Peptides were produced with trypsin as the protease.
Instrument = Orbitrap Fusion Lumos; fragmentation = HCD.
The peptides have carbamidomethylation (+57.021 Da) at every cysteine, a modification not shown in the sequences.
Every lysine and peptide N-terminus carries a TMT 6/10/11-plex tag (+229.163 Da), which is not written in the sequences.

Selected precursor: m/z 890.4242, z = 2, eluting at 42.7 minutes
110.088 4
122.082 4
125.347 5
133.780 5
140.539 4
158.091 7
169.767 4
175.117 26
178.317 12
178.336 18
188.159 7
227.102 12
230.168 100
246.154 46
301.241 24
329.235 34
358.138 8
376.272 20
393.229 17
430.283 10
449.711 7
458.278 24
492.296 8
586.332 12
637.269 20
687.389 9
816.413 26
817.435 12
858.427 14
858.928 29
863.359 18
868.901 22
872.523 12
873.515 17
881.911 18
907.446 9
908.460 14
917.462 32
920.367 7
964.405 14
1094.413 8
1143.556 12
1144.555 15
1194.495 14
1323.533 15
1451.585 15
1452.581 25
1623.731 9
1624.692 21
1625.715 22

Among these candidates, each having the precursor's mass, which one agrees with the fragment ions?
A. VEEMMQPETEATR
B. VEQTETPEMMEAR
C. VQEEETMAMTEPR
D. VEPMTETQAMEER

B, namely VEQTETPEMMEAR.

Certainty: 99%
Assignments:
tag ion	230.168
y2	246.154
b1	329.235
b6	917.462
y1	175.117
b5	816.413
y12 13C	1452.581
a1	301.241
b2	458.278
y5	637.269
y7	863.359
p-NH3²⁺	881.911
y12	1451.585
b8 13C	1144.555
y10	1194.495
y8	964.405
b8	1143.556
b3	586.332
a2	430.283
b4	687.389
int. PEM	358.138
y1-NH3	158.091